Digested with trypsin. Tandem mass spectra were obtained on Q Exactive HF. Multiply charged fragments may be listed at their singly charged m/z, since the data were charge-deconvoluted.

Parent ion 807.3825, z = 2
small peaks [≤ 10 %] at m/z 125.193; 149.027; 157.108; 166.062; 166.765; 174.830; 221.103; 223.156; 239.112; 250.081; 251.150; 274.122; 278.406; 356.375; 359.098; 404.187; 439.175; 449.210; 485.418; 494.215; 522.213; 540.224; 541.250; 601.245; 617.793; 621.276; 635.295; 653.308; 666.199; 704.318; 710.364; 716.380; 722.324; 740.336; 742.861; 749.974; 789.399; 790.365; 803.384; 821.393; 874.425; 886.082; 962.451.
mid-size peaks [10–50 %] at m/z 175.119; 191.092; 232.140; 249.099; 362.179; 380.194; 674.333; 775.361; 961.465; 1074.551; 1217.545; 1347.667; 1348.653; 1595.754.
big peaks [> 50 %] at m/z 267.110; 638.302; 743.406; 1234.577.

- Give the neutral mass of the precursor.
  1612.750 Da; that is (m/z − 1.00728) times 2.

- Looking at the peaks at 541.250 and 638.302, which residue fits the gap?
  Gap of 97.052 observed, consistent with residue mass 97.053 for proline (P).

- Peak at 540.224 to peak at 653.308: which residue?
  Gap of 113.084 observed, consistent with residue mass 113.084 for leucine or isoleucine (L/I).

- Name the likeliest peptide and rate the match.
  1) EHIC(+57.02)LSVHPHNDR	0.99

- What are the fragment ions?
  y1-H2O (157.108); y1 (175.119); int(HI-CO) (223.156); a2 (239.112); b2-H2O (249.099); int(HI) (251.150); b2 (267.110); int(IC(+57.02)) (274.122); b3-H2O (362.179); b3 (380.194); y3 (404.187); b4-H2O (522.213); b4 (540.224); y4 (541.250); y10++ (617.793); y5-NH3 (621.276); b5-H2O (635.295); y5 (638.302); b5 (653.308); y11++ (674.333); b6-H2O (722.324); b6 (740.336); y12++ (742.861); y6 (775.361); b7-H2O (821.393); y7 (874.425); y8 (961.465); y9 (1074.551); y10-NH3 (1217.545); y10 (1234.577); y11 (1347.667)